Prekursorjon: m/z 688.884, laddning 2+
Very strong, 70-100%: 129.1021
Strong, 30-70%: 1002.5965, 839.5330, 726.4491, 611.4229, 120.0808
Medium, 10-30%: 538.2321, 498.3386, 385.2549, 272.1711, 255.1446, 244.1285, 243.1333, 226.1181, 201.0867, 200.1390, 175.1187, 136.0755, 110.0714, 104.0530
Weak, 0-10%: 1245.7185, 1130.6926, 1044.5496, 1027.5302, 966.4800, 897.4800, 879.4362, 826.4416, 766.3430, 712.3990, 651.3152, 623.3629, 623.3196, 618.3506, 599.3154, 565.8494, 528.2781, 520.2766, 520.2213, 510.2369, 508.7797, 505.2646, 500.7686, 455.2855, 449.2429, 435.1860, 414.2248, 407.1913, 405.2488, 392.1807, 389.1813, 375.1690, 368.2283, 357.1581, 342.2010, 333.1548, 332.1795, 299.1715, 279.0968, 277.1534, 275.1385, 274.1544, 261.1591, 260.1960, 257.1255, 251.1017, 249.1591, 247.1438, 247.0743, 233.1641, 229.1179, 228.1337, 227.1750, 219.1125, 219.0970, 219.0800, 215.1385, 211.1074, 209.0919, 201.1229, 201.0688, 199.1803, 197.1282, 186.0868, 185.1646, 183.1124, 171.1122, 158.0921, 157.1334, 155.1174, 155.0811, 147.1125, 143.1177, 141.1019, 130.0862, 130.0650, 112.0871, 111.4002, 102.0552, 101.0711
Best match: MDKYIDLIIPR [0.99]
Formula: C63H105N15O17S
From protein: Gamma-glutamyl phosphate reductase (proA, A3DC22)
Residues: 189-199
Protein's organism: Acetivibrio thermocellus
Stretches of unproven order: none
Fragment annotation: {"y7": 839.5330, "y8": 1002.5965, "y6": 726.4491, "y5": 611.4229, "y2": 272.1711, "b4": 538.2321, "internal DK": 244.1285, "immonium Y": 136.0755, "y2-NH3": 255.1446, "y3": 385.2549, "immonium M": 104.0530, "y1": 175.1187, "y4": 498.3386, "b3": 375.1690, "b4-H2O": 520.2213, "y9²⁺": 565.8494, "internal IDL": 342.2010, "b2": 247.0743, "b3-H2O": 357.1581, "a4": 510.2369, "internal LI-CO": 199.1803, "internal YID": 392.1807, "b5": 651.3152, "y9": 1130.6926, "internal DKY": 407.1913, "y10": 1245.7185, "internal YI-CO": 249.1591, "internal IDLI": 455.2855, "y1-NH3": 158.0921, "internal YIDL": 505.2646, "y10²⁺": 623.3629, "internal ID": 229.1179, "a2": 219.0800, "internal DKYI": 520.2766, "b6": 766.3430, "internal LI": 227.1750, "internal ID-CO": 201.1229, "y3-NH3": 368.2283, "immonium R-NH3": 112.0871, "internal YI": 277.1534, "a5": 623.3196, "internal KYI": 405.2488}

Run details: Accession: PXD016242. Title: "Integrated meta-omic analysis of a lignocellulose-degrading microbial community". Sample conditions: organism: SEM1b microbial consortium (Ruminiclostridium thermocellum, Coprothermobacter proteolyticus, Methanothermobacter thermautotrophicus and others); material: cells from culture; medium: spruce cellulose medium; time: 13 h. Protein cleavage by trypsin. The mass spectrometer used was Q Exactive, with HCD as the fragmentation method.